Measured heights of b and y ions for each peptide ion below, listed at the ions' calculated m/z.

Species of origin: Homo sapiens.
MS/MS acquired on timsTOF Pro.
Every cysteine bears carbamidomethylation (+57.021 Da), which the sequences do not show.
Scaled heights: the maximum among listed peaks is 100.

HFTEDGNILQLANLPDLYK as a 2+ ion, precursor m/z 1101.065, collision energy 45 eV
    285.135   38.31 "b2"
    310.176   22.34 "y2"
    386.182   42.55 "b3"
    423.260   26.59 "y3"
    630.252   55.32 "b5"
    635.340   82.96 "y5"
    687.273   23.40 "b6"
    748.424   54.25 "y6"
    801.316   82.96 "b7"
    862.467   54.25 "y7"
    914.400   32.98 "b8"
    933.504   100.00 "y8"
    1027.484   86.18 "b9"
    1046.588   59.57 "y9"
    1155.543   10.64 "b10"
    1174.647   51.07 "y10"
    1268.627   24.46 "b11"
    1287.731   32.98 "y11"
    1400.815   23.40 "y12"

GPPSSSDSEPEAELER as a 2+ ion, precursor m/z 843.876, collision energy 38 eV
    252.134   70.80 "b3"
    304.162   78.66 "y2"
    339.166   56.20 "b4"
    417.246   74.17 "y3"
    513.230   67.43 "b6"
    617.325   79.79 "y5"
    628.257   52.83 "b7"
    715.289   28.10 "b8"
    746.368   49.44 "y6"
    843.421   56.20 "y7"
    844.332   100.00 "b9"
    972.463   58.45 "y8"
    1059.495   55.08 "y9"
    1174.522   49.44 "y10"
    1261.554   51.71 "y11"
    1348.586   28.10 "y12"
    1532.671   89.89 "y14"

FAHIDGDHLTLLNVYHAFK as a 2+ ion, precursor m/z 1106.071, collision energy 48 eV
    356.172   36.30 "b3"
    365.218   40.75 "y3"
    469.256   84.42 "b4"
    502.277   100.00 "y4"
    584.283   64.45 "b5"
    665.341   58.50 "y5"
    756.331   42.21 "b7"
    764.409   43.70 "y6"
    878.452   16.30 "y7"
    893.390   33.33 "b8"
    991.536   39.26 "y8"
    1006.474   11.11 "b9"
    1107.522   33.33 "b10"
    1205.668   37.04 "y10"
    1220.606   15.55 "b11"
    1455.811   17.77 "y12"

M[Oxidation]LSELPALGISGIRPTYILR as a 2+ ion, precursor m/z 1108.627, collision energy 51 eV
    261.127   96.73 "b2"
    288.203   100.00 "y2"
    348.159   68.85 "b3"
    477.201   80.32 "b4"
    590.285   16.39 "b5"
    758.375   16.39 "b7"
    762.451   98.34 "y6"
    1175.690   37.70 "y10"
    1454.804   19.68 "b14"

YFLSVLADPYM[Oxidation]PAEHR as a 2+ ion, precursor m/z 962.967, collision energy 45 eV
    311.139   96.00 "b2"
    312.178   53.61 "y2"
    424.223   64.79 "b3"
    441.220   31.20 "y3"
    511.255   35.21 "b4"
    512.258   18.40 "y4"
    609.310   83.20 "y5"
    610.324   74.41 "b5"
    723.408   52.78 "b6"
    756.346   66.41 "y6"
    794.445   26.39 "b7"
    909.472   49.61 "b8"
    919.409   46.41 "y7"
    1016.462   100.00 "y8"
    1131.489   23.21 "y9"
    1202.526   37.60 "y10"
    1315.610   33.59 "y11"
    1316.623   20.00 "b11"
    1614.794   10.40 "y14"